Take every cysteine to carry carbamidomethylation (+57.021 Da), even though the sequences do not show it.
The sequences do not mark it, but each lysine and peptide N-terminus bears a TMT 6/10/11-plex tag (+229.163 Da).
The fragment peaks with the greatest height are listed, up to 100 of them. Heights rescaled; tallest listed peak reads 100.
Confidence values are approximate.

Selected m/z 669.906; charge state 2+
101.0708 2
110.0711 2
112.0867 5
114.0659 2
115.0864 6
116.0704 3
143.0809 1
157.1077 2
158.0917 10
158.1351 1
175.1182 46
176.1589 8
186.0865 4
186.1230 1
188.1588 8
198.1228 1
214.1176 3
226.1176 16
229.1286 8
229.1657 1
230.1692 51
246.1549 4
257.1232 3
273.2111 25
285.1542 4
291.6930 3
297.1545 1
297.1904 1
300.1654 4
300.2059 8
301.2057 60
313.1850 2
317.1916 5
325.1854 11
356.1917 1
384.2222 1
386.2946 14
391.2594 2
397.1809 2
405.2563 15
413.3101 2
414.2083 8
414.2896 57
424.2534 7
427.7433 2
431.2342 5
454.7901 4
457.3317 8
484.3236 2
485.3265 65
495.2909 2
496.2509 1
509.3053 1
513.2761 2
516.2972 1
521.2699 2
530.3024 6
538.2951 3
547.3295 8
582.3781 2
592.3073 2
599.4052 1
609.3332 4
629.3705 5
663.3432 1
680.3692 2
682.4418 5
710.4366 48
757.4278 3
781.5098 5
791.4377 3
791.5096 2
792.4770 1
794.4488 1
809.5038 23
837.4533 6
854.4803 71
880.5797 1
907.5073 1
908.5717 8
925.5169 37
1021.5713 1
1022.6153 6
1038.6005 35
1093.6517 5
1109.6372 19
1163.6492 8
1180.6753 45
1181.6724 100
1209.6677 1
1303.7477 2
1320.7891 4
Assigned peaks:
ion	m/z
y1 +R	175.1182
y2 +A	246.1549
y3 +A	317.1916
y4 +N	431.2342
y5 +V	530.3024
y6 +V	629.3705
y7 +Q	757.4278
y8 +P	854.4803
y8^2+	427.7433
y9 +A	925.5169
y10 +L	1038.6005
b1 +A	301.2057
b2 +L	414.2896
b3 +A	485.3265
b4 +P	582.3781
b5 +Q	710.4366
b6 +V	809.5038
b7 +V	908.5717
b8 +N	1022.6153
b9 +A	1093.6517
y1-H2O	157.1077
y1-NH3	158.0917
y2-NH3	229.1286
y3-NH3	300.1654
y4-NH3	414.2083
y5-NH3	513.2761
y8-NH3	837.4533
y10-NH3	1021.5713
b6-NH3	792.4770
a1	273.2111
a2	386.2946
a3	457.3317
a5	682.4418
a6	781.5098
a7	880.5797
int AA-CO	115.0864
int AA	143.0809
int NA	186.0865
int VN-CO	186.1230
int PQ-CO	198.1228
int VN	214.1176
int PQ	226.1176
int NAA	257.1232
int VNA	285.1542
int APQ	297.1545
int VVN	313.1850
int PQV	325.1854
int VNAA	356.1917
int VVNA	384.2222
int PQVV	424.2534
int PQVVN	538.2951
int PQVVNA	609.3332
imm. Q	101.0708
imm. R-NH3	112.0867
cleaved tag	230.1692
Suggested sequence: ALAPQVVNAAR - 99%
Modifications: only the fixed ones; Theoretical neutral mass: 1337.7982 Da; Intensity explained: 73%; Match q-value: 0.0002; Taxon: Nematostella vectensis; Observed mass: 1337.797 Da; Residues whose order the peaks leave open: none

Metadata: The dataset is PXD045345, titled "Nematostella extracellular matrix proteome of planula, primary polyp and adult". The sample material stems from Nematostella vectensis. The protein sample was treated with trypsin for digestion. Data were collected on Q Exactive.